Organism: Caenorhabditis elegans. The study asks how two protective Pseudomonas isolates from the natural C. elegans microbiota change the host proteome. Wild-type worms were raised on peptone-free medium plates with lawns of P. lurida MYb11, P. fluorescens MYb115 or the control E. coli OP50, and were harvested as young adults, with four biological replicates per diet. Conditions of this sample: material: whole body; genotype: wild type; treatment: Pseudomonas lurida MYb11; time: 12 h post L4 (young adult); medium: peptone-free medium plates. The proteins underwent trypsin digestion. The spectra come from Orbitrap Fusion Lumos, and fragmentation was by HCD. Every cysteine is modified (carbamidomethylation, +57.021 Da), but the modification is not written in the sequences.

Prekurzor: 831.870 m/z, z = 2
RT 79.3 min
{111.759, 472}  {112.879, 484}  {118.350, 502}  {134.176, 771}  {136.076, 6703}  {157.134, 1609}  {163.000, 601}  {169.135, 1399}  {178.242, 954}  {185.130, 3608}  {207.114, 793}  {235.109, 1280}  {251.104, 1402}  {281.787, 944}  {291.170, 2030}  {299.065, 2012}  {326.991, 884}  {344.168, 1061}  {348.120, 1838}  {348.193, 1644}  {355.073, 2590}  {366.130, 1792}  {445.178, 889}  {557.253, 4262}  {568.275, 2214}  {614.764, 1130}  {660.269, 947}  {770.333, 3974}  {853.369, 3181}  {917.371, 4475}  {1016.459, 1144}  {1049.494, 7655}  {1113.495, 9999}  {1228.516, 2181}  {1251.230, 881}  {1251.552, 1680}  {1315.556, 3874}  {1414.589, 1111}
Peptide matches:
1) LAYSDPVM[Oxidation]SDNYSGK, probability 0.99
Modifications: oxidation on M8 | Elemental formula: C71H107N17O27S | Bond coverage: 8 of 14 | Organism: Caenorhabditis elegans
Assignments: 291.170 (y3) | 568.275 (y5) | 770.333 (y7) | 917.371 (y8) | 1113.495 (y10) | 557.253 (y10^2) | 1228.516 (y11) | 614.764 (y11^2) | 1315.556 (y12) | 185.130 (b2) | 348.193 (b3) | 853.369 (y8-CH4SO) | 1049.494 (y10-CH4SO) | 1251.552 (y12-CH4SO) | 157.134 (a2) | 207.114 (internal AY-CO) | 235.109 (internal AY) | 251.104 (internal YS) | 344.168 (internal PVM[Oxidation]) | 348.120 (internal YSD-H2O) | 366.130 (internal YSD) | 660.269 (internal PVM[Oxidation]SDN) | 136.076 (immonium Y)